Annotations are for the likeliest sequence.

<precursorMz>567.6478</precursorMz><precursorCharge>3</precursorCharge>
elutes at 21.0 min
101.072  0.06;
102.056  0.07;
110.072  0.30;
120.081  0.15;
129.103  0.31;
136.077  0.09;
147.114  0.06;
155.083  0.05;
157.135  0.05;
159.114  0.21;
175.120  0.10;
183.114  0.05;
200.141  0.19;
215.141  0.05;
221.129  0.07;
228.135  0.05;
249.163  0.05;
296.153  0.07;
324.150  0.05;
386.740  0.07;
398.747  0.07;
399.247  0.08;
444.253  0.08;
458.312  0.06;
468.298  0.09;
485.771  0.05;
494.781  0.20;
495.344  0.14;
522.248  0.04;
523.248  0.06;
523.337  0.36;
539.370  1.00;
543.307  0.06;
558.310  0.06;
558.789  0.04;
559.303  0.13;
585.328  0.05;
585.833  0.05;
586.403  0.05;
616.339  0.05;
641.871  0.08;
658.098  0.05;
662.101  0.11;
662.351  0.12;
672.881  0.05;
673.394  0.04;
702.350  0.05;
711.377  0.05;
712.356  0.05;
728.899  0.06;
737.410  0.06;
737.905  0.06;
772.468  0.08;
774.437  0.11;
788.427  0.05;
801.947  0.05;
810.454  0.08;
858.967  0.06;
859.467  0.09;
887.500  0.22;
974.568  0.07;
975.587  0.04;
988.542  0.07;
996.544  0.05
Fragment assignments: 175.120 [y1] | 974.568 [y8] | 616.339 [y10++] | 672.881 [y11++] | 737.410 [y12++] | 228.135 [b2] | 543.307 [y9-NH3++] | 200.141 [a2] | 101.072 [Imm-Q] | 102.056 [Imm-E] | 737.905 [y12++ 13C]
Peptide: NIELEQTVTQEKLR
Estimated confidence: 90%
Mods: none | Formula: C72H125N21O26 | Share of listed intensity explained: 12% | Bonds covered: 5 of 13 | Protein: Flotillin, C-terminal domain protein (DEACI_0823, A0A8S0WWC2) | Taxon: Acididesulfobacillus acetoxydans | Observed mass: 1699.922 Da | Order not shown by the fragments: N1-I2, E5-Q6, T7-L13

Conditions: Species of origin: Acididesulfobacillus acetoxydans. Experimental condition: strain: DSM 29876; material: cells; medium: anoxic basal medium with glycerol and yeast extract; time: mid-exponential phase; treatment: sulfate as electron acceptor (20 mM sulfate). For digestion, trypsin was used. Tandem mass spectra were obtained on Orbitrap Exploris 480 by means of HCD fragmentation.